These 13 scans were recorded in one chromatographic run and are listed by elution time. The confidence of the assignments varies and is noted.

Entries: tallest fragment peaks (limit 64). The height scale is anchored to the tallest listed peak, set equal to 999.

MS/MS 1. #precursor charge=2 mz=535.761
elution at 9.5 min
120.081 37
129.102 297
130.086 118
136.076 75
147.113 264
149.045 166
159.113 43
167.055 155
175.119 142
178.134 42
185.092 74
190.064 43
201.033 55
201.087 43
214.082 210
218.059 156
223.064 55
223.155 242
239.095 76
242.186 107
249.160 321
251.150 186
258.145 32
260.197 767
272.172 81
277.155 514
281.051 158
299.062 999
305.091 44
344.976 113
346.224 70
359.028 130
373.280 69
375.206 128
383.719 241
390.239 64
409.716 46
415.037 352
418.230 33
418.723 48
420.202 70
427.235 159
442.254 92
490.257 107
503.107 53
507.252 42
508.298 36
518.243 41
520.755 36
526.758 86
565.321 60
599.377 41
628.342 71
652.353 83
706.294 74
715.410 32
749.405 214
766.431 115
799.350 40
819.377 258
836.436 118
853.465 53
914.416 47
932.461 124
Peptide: GC[Carbamidomethyl]SPSGPRPR
Confidence: high, 99%
Specificity: one end was not made by the enzyme
Order taken from the database: P4-R8
Annotated peaks: 175.119 = y1 +R | 272.172 = y2 +P | 766.431 = y7 | 383.719 = y7^2+ | 853.465 = y8 +S | 427.235 = y8^2+ | 507.252 = y9^2+ +C[Carbamidomethyl] | 218.059 = b2 +GC[Carbamidomethyl] | 305.091 = b3 +S | 799.350 = b8 | 508.298 = y4-17 | 565.321 = y5-17 | 652.353 = y6-17 | 749.405 = y7-17 | 375.206 = y7-17^2+ | 836.436 = y8-17 | 418.230 = y8-18^2+ | 418.723 = y8-17^2+ | 190.064 = a2 | 526.758 = precursor-18^2+

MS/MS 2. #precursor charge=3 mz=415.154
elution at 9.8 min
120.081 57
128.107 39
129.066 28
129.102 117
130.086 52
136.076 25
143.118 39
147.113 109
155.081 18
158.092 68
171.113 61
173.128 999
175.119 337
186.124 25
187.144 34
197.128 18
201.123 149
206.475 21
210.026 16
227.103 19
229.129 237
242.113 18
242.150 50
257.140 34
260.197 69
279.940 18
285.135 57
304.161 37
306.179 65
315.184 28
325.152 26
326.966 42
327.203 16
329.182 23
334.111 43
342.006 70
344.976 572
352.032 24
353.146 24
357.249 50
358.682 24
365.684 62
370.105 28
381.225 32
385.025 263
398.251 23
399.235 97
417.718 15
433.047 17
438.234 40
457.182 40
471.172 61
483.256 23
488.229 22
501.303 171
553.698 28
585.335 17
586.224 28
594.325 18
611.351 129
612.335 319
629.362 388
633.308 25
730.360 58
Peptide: HFGDEDQAMR plus a calcium ion in place of two protons (+37.947 Da), site not determined
Confidence: low, 40%
Could also be: anything else (low, 60%)
Annotated peaks: 175.119 = y1 +R | 553.698 = y9^2+ | 285.135 = b2 +HF | 457.182 = b4 +GD | 586.224 = b5 +E | 370.105 = b6^2+ +D[Cation:Ca] | 158.092 = y1-17 | 488.229 = y4-17 | 257.140 = a2 | 120.081 = immonium F

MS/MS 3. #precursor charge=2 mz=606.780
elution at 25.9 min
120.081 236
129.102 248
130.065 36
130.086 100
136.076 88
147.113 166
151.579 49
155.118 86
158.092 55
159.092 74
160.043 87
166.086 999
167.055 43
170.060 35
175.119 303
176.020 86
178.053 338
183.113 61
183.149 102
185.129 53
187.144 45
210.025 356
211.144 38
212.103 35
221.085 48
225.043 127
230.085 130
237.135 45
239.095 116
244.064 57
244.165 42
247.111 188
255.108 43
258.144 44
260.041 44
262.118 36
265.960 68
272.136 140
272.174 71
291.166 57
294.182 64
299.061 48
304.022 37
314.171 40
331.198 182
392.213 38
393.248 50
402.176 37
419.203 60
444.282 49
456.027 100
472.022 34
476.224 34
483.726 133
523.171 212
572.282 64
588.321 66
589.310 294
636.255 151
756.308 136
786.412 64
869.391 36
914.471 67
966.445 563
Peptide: KEM[Oxidation]AINDC[Carbamidomethyl]SK with an M+1 precursor
Confidence: very low, 30%
Could also be: anything else (medium, 70%)
Annotated peaks: 147.113 = y1 +K | 258.144 = b2 +KE | 476.224 = b4 +M[Oxidation]A | 589.310 = b5 +I | 129.102 = y1-18 | 130.086 = y1-17 | 572.282 = b5-17

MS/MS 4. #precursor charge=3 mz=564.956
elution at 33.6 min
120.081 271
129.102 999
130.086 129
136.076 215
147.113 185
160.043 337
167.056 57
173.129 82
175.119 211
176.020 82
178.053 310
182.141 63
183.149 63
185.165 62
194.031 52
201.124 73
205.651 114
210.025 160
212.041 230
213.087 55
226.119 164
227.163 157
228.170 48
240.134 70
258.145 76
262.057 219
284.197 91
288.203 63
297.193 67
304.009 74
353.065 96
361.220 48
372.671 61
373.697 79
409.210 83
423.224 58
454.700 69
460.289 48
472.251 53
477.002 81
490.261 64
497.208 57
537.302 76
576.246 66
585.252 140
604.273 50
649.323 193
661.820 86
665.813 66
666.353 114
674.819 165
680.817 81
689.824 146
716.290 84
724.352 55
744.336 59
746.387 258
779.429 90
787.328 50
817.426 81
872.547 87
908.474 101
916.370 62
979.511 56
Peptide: SGGM[Oxidation]QVVSLAPTC[Carbamidomethyl]LQK with an M+1 precursor
Confidence: fairly high, 90%
Order taken from the database: S1-V6, V7-L9, P11-Q15
Annotated peaks: 147.113 = y1 +K | 746.387 = y6 | 373.697 = y6^2+ | 817.426 = y7 +A | 576.246 = b6 | 129.102 = y1-18 | 130.086 = y1-17 | 258.145 = y2-17 | 744.336 = b8-18

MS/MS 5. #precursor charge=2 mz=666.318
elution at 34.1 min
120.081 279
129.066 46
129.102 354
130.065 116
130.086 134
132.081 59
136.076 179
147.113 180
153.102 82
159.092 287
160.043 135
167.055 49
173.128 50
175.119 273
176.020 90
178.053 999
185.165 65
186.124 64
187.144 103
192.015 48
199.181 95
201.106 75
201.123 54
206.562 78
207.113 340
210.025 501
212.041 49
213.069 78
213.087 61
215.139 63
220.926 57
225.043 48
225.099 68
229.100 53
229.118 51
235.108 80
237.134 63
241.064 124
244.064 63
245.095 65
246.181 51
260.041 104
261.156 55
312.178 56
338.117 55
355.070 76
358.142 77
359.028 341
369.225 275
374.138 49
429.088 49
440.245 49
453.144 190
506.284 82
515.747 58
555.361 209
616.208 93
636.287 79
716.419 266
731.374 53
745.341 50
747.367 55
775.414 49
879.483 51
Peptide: C[Pyro-carbamidomethyl]PPDYPIHPPR
Confidence: medium, 75%
Could also be: anything else (very low, 25%)
Annotated peaks: 175.119 = y1 +R | 369.225 = y3 +PP | 506.284 = y4 +H | 716.419 = y6 +PI | 879.483 = y7 +Y | 440.245 = y7^2+ | 241.064 = b2 +C[Pyro-carbamidomethyl]P | 338.117 = b3 +P | 453.144 = b4 +D | 616.208 = b5 +Y | 213.069 = a2 | 136.076 = immonium Y

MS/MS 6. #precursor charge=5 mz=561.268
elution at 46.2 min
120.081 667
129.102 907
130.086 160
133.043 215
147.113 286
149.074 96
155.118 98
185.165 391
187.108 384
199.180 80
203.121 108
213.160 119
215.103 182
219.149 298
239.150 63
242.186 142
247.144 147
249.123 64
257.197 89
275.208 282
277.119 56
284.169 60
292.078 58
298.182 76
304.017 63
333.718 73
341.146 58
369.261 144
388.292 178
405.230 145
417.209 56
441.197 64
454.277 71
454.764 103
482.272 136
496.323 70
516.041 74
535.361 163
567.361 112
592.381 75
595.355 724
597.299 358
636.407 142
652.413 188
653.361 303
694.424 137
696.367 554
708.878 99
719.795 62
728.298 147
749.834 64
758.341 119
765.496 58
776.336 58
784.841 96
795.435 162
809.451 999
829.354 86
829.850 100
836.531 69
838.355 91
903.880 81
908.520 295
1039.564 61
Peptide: LVRPEVDVMC[Carbamidomethyl]TAFHDNEETFLKK + an aluminium ion in place of three protons (+23.958 Da) (site open)
Confidence: fairly high, 90%
Annotated peaks: 147.113 = y1 +K | 275.208 = y2 +K | 388.292 = y3 +L | 535.361 = y4 +F | 636.407 = y5 +T | 213.160 = b2 +LV | 369.261 = b3 +R | 595.355 = b5 +PE | 298.182 = b5^2+ | 694.424 = b6 +V | 809.451 = b7 +D | 405.230 = b7^2+ | 908.520 = b8 +V | 454.764 = b8^2+ | 1039.564 = b9 +M | 129.102 = y1-18 | 130.086 = y1-17 | 257.197 = y2-18 | 185.165 = a2 | 567.361 = a5 | 187.108 = VD-28 internal | 215.103 = VD internal | 242.186 = LK internal | 249.123 = TF internal | 292.078 = MC[Carbamidomethyl] internal | 441.197 = PEVD internal | 482.272 = VRPE internal | 120.081 = immonium F | 133.043 = immonium C(cam)

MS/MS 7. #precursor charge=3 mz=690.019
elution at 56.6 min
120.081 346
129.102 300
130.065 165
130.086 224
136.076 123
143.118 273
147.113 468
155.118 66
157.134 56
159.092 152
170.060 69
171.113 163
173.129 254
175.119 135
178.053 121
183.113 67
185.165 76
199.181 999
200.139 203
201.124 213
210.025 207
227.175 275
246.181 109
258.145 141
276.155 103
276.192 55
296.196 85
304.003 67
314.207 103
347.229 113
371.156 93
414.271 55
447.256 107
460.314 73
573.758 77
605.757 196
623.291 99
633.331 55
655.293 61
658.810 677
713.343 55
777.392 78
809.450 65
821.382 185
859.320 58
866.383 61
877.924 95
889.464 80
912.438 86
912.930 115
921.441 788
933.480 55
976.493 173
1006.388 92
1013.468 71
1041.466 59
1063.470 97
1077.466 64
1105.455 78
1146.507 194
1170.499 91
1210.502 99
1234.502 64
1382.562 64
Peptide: LISLTDENALSGNEELTVK with a sodium ion in place of a proton (+21.982 Da) (unlocalised)
Confidence: fairly high, 90%
Annotated peaks: 147.113 = y1 +K | 246.181 = y2 +V | 347.229 = y3 +T | 460.314 = y4 +L | 889.464 = y8 | 976.493 = y9 +S | 713.343 = y13^2+ | 821.382 = y15^2+ +TD | 877.924 = y16^2+ +L | 921.441 = y17^2+ +S | 227.175 = b2 +LI | 314.207 = b3 +S | 129.102 = y1-18 | 130.086 = y1-17 | 912.438 = y17-18^2+ | 912.930 = y17-17^2+ | 296.196 = b3-18 | 199.181 = a2 | 258.145 = LSG internal

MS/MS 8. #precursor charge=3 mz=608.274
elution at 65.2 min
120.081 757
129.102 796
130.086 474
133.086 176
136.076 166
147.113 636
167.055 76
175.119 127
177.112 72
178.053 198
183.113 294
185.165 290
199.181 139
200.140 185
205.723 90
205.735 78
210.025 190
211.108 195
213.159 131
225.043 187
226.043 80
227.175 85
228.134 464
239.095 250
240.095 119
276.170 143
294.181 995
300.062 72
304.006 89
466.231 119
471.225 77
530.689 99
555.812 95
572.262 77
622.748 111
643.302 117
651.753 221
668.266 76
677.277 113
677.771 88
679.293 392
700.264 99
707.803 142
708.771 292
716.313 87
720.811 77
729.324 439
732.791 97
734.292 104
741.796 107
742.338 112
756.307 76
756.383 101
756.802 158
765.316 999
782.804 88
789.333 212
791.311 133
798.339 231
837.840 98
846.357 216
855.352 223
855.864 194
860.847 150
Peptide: LNLEAINYMAADGDFK + a potassium ion in place of a proton (+37.956 Da) (site open)
Confidence: low, 40%
Could also be: anything else (low, 60%)
Annotated peaks: 147.113 = y1 +K | 294.181 = y2 +F | 466.231 = y4 +GD | 741.796 = y13^2+ | 798.339 = y14^2+ +L | 855.352 = y15^2+ +N | 228.134 = b2 +LN | 129.102 = y1-18 | 130.086 = y1-17 | 276.170 = y2-18 | 732.791 = y13-18^2+ | 789.333 = y14-18^2+ | 846.357 = y15-18^2+ | 211.108 = b2-17 | 200.140 = a2 | 120.081 = immonium F | 136.076 = immonium Y

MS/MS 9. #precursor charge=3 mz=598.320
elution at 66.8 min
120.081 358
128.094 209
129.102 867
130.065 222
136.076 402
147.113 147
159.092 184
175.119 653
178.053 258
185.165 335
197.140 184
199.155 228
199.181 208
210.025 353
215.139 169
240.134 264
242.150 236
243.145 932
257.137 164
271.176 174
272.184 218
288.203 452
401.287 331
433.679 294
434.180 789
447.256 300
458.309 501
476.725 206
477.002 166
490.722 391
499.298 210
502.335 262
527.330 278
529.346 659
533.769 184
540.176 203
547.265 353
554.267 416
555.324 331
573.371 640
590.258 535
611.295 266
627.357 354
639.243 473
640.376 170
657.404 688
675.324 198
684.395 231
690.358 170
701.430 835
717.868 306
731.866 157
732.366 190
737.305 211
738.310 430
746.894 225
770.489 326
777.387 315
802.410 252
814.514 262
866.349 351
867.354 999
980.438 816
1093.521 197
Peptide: KEVEVVEIIQATIIR with an iron(III) ion in place of three protons (+52.911 Da); the site is not settled
Confidence: fairly high, 90%
Annotated peaks: 175.119 = y1 +R | 288.203 = y2 +I | 401.287 = y3 +I | 502.335 = y4 +T | 573.371 = y5 +A | 701.430 = y6 +Q | 814.514 = y7 +I | 737.305 = b6 | 866.349 = b7 +E | 433.679 = b7^2+ | 271.176 = y2-17 | 240.134 = b2-18

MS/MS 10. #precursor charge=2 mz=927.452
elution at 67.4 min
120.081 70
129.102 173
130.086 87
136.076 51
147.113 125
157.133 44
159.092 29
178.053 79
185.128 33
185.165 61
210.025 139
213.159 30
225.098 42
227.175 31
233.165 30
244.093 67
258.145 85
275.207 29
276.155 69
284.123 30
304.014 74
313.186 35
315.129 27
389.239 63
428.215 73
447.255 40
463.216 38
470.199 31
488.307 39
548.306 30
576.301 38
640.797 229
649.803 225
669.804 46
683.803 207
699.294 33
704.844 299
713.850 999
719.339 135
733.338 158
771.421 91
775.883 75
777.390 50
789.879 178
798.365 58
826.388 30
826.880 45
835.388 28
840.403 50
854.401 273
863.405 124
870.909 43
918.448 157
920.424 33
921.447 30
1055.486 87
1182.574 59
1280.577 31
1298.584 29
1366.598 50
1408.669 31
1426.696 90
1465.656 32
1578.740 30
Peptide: none found

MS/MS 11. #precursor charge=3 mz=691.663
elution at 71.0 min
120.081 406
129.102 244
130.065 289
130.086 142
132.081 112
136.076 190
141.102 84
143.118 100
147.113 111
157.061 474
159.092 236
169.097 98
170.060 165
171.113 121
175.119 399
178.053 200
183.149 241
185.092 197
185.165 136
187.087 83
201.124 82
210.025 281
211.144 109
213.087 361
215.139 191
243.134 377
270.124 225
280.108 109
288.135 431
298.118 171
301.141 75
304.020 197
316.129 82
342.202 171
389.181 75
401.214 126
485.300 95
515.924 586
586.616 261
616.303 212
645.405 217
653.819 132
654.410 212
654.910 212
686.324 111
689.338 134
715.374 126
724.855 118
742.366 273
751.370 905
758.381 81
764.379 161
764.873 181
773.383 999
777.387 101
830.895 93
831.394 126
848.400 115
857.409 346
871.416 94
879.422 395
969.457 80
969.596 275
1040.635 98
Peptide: EWPDPAAPITEIVSQPER plus a potassium ion in place of a proton (+37.956 Da), site not determined
Confidence: fairly high, 90%
Annotated peaks: 175.119 = y1 +R | 401.214 = y3 +PE | 616.303 = y5 +SQ | 715.374 = y6 +V | 653.819 = y11^2+ | 689.338 = y12^2+ +A | 724.855 = y13^2+ +A | 773.383 = y14^2+ +P | 830.895 = y15^2+ +D | 879.422 = y16^2+ +P | 586.616 = y16^3+ | 316.129 = b2 +EW | 764.379 = y14-18^2+ | 764.873 = y14-17^2+ | 298.118 = b2-18 | 288.135 = a2 | 159.092 = immonium W | 831.394 = y15^2+ 13C

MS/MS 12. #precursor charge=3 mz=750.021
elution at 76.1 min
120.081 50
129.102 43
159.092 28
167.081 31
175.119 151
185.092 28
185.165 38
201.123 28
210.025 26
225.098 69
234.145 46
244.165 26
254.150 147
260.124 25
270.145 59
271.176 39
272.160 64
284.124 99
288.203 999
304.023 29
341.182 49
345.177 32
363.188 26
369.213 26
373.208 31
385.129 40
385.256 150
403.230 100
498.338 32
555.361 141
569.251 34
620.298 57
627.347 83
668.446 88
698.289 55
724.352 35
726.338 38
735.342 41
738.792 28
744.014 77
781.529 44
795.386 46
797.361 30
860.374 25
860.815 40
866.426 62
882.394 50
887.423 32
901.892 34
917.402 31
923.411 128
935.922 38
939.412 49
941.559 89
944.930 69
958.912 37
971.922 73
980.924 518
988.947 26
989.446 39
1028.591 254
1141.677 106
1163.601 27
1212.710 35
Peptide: ASLVNPC[Carbamidomethyl]FVQITGFTGDDLR with a calcium ion in place of two protons (+37.947 Da); the site is not settled
Confidence: low, 40%
Could also be: anything else (low, 60%)
Annotated peaks: 175.119 = y1 +R | 288.203 = y2 +L | 403.230 = y3 +D | 882.394 = y15^2+ | 939.412 = y16^2+ +N | 988.947 = y17^2+ +V | 726.338 = y19^3+ +SL | 272.160 = b3 +ASL | 271.176 = y2-17 | 254.150 = b3-18 | 724.352 = b7-18 | 244.165 = a3 | 744.014 = precursor-18^3+ | 120.081 = immonium F | 989.446 = y17^2+ 13C

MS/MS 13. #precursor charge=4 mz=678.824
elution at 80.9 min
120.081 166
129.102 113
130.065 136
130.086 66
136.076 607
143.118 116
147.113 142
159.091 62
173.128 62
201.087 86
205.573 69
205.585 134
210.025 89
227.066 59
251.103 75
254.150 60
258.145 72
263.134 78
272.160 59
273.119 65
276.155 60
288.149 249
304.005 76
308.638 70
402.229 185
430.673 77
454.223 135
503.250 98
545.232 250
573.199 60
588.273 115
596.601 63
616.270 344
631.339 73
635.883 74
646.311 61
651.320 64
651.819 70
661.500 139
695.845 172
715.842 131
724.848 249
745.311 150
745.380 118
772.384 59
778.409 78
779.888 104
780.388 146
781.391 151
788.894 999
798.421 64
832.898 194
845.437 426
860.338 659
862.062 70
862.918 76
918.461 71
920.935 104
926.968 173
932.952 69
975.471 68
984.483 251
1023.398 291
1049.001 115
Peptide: RMPC[Carbamidomethyl]AEDYLSVVLNQLC[Carbamidomethyl]VLHEK + a potassium ion in place of a proton (+37.956 Da) (site open)
Confidence: fairly high, 90%
Annotated peaks: 147.113 = y1 +K | 646.311 = y10^2+ | 695.845 = y11^2+ +V | 745.380 = y12^2+ +V | 788.894 = y13^2+ +S | 845.437 = y14^2+ +L | 926.968 = y15^2+ +Y | 984.483 = y16^2+ +D | 1049.001 = y17^2+ +E | 288.149 = b2 +RM | 545.232 = b4 +PC[Carbamidomethyl] | 273.119 = b4^2+ | 616.270 = b5 +A | 308.638 = b5^2+ | 745.311 = b6 +E | 860.338 = b7 +D | 430.673 = b7^2+ | 1023.398 = b8 +Y | 129.102 = y1-18 | 130.086 = y1-17 | 779.888 = y13-18^2+ | 780.388 = y13-17^2+ | 918.461 = y15-17^2+ | 975.471 = y16-18^2+ | 588.273 = a5 | 201.087 = AE internal | 573.199 = PC[Carbamidomethyl]AED internal | 136.076 = immonium Y

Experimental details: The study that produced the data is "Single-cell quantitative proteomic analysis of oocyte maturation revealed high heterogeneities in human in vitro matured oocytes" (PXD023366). The biological source of the sample is Homo sapiens. Single-cell label-free proteomics compared human oocytes at the germinal vesicle (immature) stage with metaphase II oocytes matured in vitro or in vivo, to describe protein changes during maturation and heterogeneity of in vitro matured oocytes. Several oocytes were often taken from the same donor. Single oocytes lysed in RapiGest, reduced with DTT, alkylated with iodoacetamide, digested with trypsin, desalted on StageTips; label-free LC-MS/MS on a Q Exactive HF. The digesting enzyme was trypsin. Data were collected with HCD fragmentation on Q Exactive HF.